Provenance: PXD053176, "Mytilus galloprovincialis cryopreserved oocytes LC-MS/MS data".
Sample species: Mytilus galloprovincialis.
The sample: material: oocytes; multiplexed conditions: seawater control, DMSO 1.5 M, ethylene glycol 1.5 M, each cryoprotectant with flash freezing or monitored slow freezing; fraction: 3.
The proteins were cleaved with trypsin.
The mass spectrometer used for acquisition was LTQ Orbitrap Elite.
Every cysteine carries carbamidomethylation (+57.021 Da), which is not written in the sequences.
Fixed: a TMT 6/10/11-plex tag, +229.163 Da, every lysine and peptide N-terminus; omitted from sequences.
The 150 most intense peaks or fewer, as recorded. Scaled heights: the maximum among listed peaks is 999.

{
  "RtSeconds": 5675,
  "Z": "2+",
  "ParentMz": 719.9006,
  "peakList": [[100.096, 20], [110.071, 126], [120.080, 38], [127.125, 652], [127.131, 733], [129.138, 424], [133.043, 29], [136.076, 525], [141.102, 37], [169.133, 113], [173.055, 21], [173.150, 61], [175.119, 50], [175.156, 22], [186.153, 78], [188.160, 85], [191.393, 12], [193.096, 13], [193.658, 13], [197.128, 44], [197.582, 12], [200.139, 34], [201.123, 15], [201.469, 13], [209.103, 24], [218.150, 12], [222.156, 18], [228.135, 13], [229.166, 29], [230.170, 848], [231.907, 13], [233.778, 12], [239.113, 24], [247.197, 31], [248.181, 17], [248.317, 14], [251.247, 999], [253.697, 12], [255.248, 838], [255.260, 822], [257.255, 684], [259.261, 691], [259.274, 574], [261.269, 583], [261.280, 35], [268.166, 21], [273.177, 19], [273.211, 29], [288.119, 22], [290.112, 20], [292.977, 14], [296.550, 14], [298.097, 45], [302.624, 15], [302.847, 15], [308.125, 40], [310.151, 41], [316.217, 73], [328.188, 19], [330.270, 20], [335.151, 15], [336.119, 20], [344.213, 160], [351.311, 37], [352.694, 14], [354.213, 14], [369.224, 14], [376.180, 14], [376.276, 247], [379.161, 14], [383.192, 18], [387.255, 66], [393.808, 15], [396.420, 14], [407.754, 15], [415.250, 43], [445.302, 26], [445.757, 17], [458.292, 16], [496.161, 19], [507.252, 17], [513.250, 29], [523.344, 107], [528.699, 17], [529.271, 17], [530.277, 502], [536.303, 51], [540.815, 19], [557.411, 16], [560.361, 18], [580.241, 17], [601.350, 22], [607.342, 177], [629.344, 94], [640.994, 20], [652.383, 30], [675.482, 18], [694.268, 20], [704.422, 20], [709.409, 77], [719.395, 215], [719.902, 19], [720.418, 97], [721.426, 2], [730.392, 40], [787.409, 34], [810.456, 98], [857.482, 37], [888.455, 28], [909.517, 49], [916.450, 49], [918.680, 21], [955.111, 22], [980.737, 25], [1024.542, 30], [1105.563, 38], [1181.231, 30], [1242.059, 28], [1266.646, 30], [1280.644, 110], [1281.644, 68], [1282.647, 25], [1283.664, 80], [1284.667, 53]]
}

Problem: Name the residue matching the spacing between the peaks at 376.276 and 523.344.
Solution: The difference is 147.068, which corresponds to phenylalanine (F), residue mass 147.068.

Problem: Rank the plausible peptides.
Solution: NADVTGEFK - firm, 99%

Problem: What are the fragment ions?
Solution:
imm. F 120.080
reporter ion 127.125
reporter ion 127.131
reporter ion 129.138
whole tag 230.170
a1 316.217
b1 344.213
y1 376.276
a2 387.255
b2 415.250
b3-NH3 513.250
y2 523.344
b3 530.277
a4 601.350
b4 629.344
y3 652.383
y4 709.409
p++ 719.902
b5 730.392
b6 787.409
y5 810.456
a7 888.455
y6 909.517
b7 916.450
y7 1024.542